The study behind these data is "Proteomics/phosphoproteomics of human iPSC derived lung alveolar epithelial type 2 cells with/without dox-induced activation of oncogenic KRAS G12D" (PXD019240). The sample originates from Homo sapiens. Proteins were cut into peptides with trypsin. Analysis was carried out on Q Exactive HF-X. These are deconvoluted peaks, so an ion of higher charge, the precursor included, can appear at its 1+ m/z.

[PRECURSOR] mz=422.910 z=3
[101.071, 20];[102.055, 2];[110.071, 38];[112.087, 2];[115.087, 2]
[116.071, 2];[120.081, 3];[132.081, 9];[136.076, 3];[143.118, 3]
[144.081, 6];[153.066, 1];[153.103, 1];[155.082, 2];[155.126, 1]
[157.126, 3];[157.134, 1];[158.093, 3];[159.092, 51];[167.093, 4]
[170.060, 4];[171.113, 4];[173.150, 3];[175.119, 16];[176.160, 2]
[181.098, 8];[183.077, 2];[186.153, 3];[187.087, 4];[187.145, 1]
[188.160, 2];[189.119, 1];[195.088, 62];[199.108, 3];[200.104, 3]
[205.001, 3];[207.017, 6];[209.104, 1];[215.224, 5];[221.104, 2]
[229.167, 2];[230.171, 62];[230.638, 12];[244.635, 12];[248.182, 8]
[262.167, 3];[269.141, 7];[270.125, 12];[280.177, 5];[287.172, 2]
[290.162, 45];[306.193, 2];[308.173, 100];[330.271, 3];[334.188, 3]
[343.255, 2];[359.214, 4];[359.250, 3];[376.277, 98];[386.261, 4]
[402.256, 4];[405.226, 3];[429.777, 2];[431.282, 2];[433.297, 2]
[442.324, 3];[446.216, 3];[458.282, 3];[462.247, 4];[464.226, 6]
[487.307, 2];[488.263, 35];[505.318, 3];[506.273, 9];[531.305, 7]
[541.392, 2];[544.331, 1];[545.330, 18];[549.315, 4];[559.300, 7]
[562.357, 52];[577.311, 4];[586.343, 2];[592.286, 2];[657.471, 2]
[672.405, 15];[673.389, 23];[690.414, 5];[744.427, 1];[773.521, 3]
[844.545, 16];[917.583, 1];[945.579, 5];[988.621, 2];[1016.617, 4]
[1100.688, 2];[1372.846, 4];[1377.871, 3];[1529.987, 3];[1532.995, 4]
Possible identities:
1. HGIPTAQWK[+229.1629], 99%
Modifications: a TMT 6/10/11-plex tag on K9 | Calculated monoisotopic mass: 1265.7083 Da | Explained intensity: 73% | Cleavages seen: 7 of 8 | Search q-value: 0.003 | From protein: Trifunctional purine biosynthetic protein adenosine-3 (GART, P22102) | Position in protein: 117-125 | Organism: Homo sapiens | Measured neutral mass: 1265.708 Da
Interpreted peaks:
y1 376.277
y2 562.357
y3 690.414
b2 195.088
b3 308.173
b4 405.226
b5 506.273
b6 577.311
y1-NH3 359.250
y2-NH3 545.330
y3-H2O 672.405
y3-NH3 673.389
y4-NH3 744.427
b3-H2O 290.162
b5-H2O 488.263
b5-H2O(2+) 244.635
b6-H2O 559.300
a2 167.093
a3 280.177
a6 549.315
int GI-CO 143.118
int GI 171.113
int PT-H2O 181.098
int PT 199.108
int AQ 200.104
immonium Q 101.071
immonium H 110.071
immonium W 159.092
tag ion 230.171